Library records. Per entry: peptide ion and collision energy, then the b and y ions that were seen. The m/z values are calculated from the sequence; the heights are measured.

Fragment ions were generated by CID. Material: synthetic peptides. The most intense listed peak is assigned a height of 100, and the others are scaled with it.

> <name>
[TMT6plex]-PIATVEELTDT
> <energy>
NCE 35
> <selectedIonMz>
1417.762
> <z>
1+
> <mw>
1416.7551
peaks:
440.307 : 6 <b(2)>; 511.344 : 9 <b(3)>; 612.392 : 12 <b(4)>
711.460 : 17 <b(5)>; 840.503 : 25 <b(6)>; 969.545 : 57 <b(7)>
1082.630 : 56 <b(8)>; 1183.677 : 32 <b(9)>; 1298.704 : 100 <b(10)>

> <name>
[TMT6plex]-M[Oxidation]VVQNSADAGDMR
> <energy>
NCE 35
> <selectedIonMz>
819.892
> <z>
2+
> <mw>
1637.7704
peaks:
306.159 : 100 <y(2)>; 549.245 : 85 <y(5)>; 1064.443 : 8 <y(10)>
1090.540 : 54 <b(8)>; 1163.511 : 15 <y(11)>; 1262.579 : 8 <y(12)>
1333.625 : 62 <b(11)>

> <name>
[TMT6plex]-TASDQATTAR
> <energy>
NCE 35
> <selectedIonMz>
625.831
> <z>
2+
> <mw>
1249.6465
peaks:
246.156 : 2 <y(2)>; 331.218 : 10 <b(1)>; 347.204 : 2 <y(3)>
402.255 : 9 <b(2)>; 448.251 : 2 <y(4)>; 489.287 : 5 <b(3)>
519.289 : 3 <y(5)>; 604.314 : 100 <b(4)>; 647.347 : 70 <y(6)>
732.373 : 7 <b(5)>; 762.374 : 5 <y(7)>; 803.410 : 11 <b(6)>
849.406 : 10 <y(8)>; 904.457 : 8 <b(7)>; 920.443 : 15 <y(9)>
1005.505 : 3 <b(8)>; 1076.542 : 10 <b(9)>

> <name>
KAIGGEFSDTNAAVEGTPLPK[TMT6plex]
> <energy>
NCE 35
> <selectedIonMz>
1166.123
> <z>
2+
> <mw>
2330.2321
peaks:
376.276 : 12 <y(1)>; 473.328 : 100 <y(2)>; 560.767 : 6 <b(11)++>
586.413 : 5 <y(3)>; 596.286 : 7 <b(12)++>; 631.804 : 2 <b(13)++>
681.338 : 1 <b(14)++>; 683.465 : 64 <y(4)>; 713.909 : 2 <y(12)++>
745.860 : 1 <b(15)++>; 774.370 : 2 <b(16)++>; 784.513 : 12 <y(5)>
790.409 : 1 <b(8)>; 814.938 : 3 <y(14)++>; 824.894 : 6 <b(17)++>
841.534 : 38 <y(6)>; 873.421 : 2 <b(18)++>; 888.472 : 1 <y(15)++>
929.963 : 3 <b(19)++>; 952.994 : 12 <y(16)++>; 970.577 : 34 <y(7)>
978.489 : 7 <b(20)++>; 1006.484 : 80 <b(10)>; 1010.015 : 3 <y(18)++>
1066.557 : 17 <y(19)++>; 1069.646 : 18 <y(8)>; 1102.076 : 19 <y(20)++>
1120.527 : 18 <b(11)>; 1140.683 : 15 <y(9)>; 1191.564 : 20 <b(12)>
1211.720 : 10 <y(10)>; 1262.601 : 29 <b(13)>; 1325.763 : 40 <y(11)>
1361.670 : 34 <b(14)>; 1490.712 : 34 <b(15)>; 1547.734 : 7 <b(16)>
1648.781 : 27 <b(17)>; 1745.834 : 2 <b(18)>; 1858.918 : 26 <b(19)>
1955.971 : 2 <b(20)>

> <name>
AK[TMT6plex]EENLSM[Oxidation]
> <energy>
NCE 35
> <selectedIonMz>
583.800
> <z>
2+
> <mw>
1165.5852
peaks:
166.053 : 4 <y(1)>; 253.085 : 50 <y(2)>; 366.169 : 10 <y(3)>
401.219 : 2 <b(5)++>; 429.302 : 15 <b(2)>; 457.761 : 7 <b(6)++>
480.212 : 9 <y(4)>; 501.277 : 30 <b(7)++>; 548.281 : 2 <y(7)++>
558.345 : 9 <b(3)>; 609.255 : 3 <y(5)>; 687.387 : 13 <b(4)>
738.297 : 5 <y(6)>; 801.430 : 21 <b(5)>; 914.514 : 100 <b(6)>
1001.547 : 49 <b(7)>

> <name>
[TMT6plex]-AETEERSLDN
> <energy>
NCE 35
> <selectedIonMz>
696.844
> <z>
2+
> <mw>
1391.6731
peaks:
248.088 : 1 <y(2)>; 301.207 : 2 <b(1)>; 430.250 : 5 <b(2)>
431.699 : 2 <y(7)++>; 473.246 : 6 <b(6)++>; 516.762 : 3 <b(7)++>
531.298 : 2 <b(3)>; 546.744 : 2 <y(9)++>; 573.304 : 6 <b(8)++>
604.305 : 5 <y(5)>; 630.817 : 100 <b(9)++>; 660.340 : 20 <b(4)>
733.348 : 8 <y(6)>; 789.383 : 7 <b(5)>; 963.438 : 3 <y(8)>
1092.480 : 1 <y(9)>; 1145.600 : 1 <b(8)>

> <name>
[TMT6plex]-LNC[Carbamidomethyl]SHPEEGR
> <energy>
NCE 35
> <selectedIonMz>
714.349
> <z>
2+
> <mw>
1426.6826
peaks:
232.140 : 39 <y(2)>; 343.254 : 38 <b(1)>; 361.183 : 55 <y(3)>
362.672 : 9 <y(6)++>; 457.297 : 21 <b(2)>; 486.204 : 15 <y(8)++>
490.226 : 5 <y(4)>; 534.261 : 17 <b(7)++>; 543.225 : 37 <y(9)++>
587.278 : 99 <y(5)>; 598.782 : 20 <b(8)++>; 617.328 : 31 <b(3)>
627.293 : 77 <b(9)++>; 704.360 : 29 <b(4)>; 811.369 : 10 <y(7)>
841.419 : 100 <b(5)>; 971.400 : 23 <y(8)>; 1067.514 : 22 <b(7)>
1085.443 : 44 <y(9)>; 1196.557 : 31 <b(8)>; 1253.578 : 17 <b(9)>

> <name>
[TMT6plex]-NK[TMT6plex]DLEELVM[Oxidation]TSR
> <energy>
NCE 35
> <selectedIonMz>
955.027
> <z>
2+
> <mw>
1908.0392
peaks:
344.213 : 2 <b(1)>; 363.199 : 2 <y(3)>; 510.234 : 5 <y(4)>
594.337 : 8 <b(6)++>; 609.302 : 4 <y(5)>; 650.879 : 11 <b(7)++>
700.414 : 12 <b(8)++>; 701.471 : 11 <b(2)>; 722.387 : 20 <y(6)>
773.931 : 2 <b(9)++>; 783.424 : 8 <y(11)++>; 816.498 : 100 <b(3)>
824.455 : 5 <b(10)++>; 851.429 : 17 <y(7)>; 867.971 : 14 <b(11)++>
929.582 : 12 <b(4)>; 980.472 : 2 <y(8)>; 1058.625 : 16 <b(5)>
1093.556 : 49 <y(9)>; 1187.667 : 28 <b(6)>; 1208.583 : 6 <y(10)>
1300.751 : 11 <b(7)>; 1399.820 : 18 <b(8)>; 1546.855 : 3 <b(9)>
1565.841 : 4 <y(11)>; 1647.903 : 1 <b(10)>; 1734.935 : 4 <b(11)>

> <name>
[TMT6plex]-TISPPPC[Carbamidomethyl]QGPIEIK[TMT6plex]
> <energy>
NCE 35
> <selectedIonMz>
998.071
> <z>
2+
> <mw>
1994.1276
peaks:
331.218 : 13 <b(1)>; 376.276 : 17 <y(1)>; 444.302 : 27 <b(2)>
489.360 : 18 <y(2)>; 531.334 : 73 <b(3)>; 618.402 : 13 <y(3)>
628.387 : 3 <b(4)>; 635.855 : 13 <y(9)++>; 684.381 : 28 <y(10)++>
725.440 : 3 <b(5)>; 731.486 : 1 <y(4)>; 732.908 : 73 <y(11)++>
776.424 : 8 <y(12)++>; 828.539 : 15 <y(5)>; 885.561 : 29 <y(6)>
982.523 : 4 <b(7)>; 1013.619 : 4 <y(7)>; 1110.582 : 13 <b(8)>
1167.603 : 7 <b(9)>; 1173.650 : 4 <y(8)>; 1270.703 : 21 <y(9)>
1367.755 : 33 <y(10)>; 1377.740 : 7 <b(11)>; 1464.808 : 100 <y(11)>
1506.782 : 11 <b(12)>; 1551.840 : 27 <y(12)>; 1619.866 : 11 <b(13)>
1664.924 : 5 <y(13)>

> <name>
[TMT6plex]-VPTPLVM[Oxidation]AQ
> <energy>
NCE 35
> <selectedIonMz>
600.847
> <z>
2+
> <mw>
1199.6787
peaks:
218.114 : 13 <y(2)>; 329.239 : 16 <b(1)>; 365.149 : 26 <y(3)>
464.217 : 12 <y(4)>; 527.339 : 100 <b(3)>; 577.301 : 4 <y(5)>
674.354 : 32 <y(6)>; 737.476 : 16 <b(5)>; 836.544 : 43 <b(6)>
872.455 : 18 <y(8)>; 983.580 : 39 <b(7)>; 1054.617 : 22 <b(8)>

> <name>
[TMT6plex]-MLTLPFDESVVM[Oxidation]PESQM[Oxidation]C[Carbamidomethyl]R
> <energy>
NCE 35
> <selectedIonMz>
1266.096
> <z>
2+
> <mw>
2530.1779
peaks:
474.295 : 27 <b(2)>; 575.342 : 53 <b(3)>; 688.427 : 93 <b(4)>
697.276 : 13 <y(5)>; 923.371 : 40 <y(7)>; 932.548 : 7 <b(6)>
1047.575 : 100 <b(7)>; 1070.406 : 13 <y(8)>; 1085.995 : 13 <y(18)++>
1169.475 : 13 <y(9)>; 1176.617 : 27 <b(8)>; 1355.575 : 13 <y(11)>
1362.718 : 20 <b(10)>; 1461.786 : 47 <b(11)>; 1484.618 : 33 <y(12)>
1608.821 : 27 <b(12)>; 1843.766 : 40 <y(15)>